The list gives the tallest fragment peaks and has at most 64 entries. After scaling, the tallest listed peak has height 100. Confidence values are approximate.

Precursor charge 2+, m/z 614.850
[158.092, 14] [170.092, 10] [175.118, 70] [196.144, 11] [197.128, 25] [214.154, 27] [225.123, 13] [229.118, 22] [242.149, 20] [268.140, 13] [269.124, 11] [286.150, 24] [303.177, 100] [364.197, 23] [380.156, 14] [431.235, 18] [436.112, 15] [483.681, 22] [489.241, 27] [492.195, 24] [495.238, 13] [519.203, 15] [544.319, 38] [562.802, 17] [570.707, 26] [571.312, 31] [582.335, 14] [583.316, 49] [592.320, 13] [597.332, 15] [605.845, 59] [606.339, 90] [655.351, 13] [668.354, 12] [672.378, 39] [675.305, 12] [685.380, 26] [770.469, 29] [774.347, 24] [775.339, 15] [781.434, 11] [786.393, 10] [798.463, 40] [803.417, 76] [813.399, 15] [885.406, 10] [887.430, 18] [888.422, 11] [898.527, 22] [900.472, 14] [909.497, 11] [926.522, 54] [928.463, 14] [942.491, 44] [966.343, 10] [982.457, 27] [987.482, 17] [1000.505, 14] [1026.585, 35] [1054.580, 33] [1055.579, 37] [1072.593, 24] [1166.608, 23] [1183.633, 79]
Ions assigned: 158.092 (y1-NH3), 175.118 (y1), 214.154 (a2), 225.123 (b2-NH3), 242.149 (b2), 286.150 (y2-NH3), 303.177 (y2), 431.235 (y3), 544.319 (y4), 605.845 (prec-H2O²⁺), 606.339 (prec-NH3²⁺), 655.351 (y5-NH3), 668.354 (b5-NH3), 672.378 (y5), 685.380 (b5), 770.469 (a6), 781.434 (b6-NH3), 786.393 (y6-NH3), 798.463 (b6), 803.417 (y6), 898.527 (a7), 909.497 (b7-NH3), 926.522 (b7), 1026.585 (a8), 1054.580 (b8), 1055.579 (b8 isotope)
Candidates, best first:
1) QLR[Dimethyl]MQLQQR [high, 85%]
Molecular formula: C51H93N19O14S
Monoisotopic mass: 1227.6870 Da
Bonds covered: 7 of 8
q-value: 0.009
Protein: Nuclear receptor coactivator 3 (NCOA3, Q9Y6Q9)
Protein positions: 1169-1177
Order taken from the database: Q1-L2

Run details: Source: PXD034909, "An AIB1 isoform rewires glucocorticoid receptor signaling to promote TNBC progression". The sample material stems from Homo sapiens. The sample: strain: HEK-293T; material: cells; genotype: transient overexpression of murine AIB1 exon 5 skipped isoform (AIB1∆5); time: 24 h after transfection; treatment: pull-down with anti-AIB1 antibody; extract: AIB1 immunoprecipitate. The protease used was trypsin. Note that the data were acquired on Orbitrap Fusion Lumos with HCD fragmentation.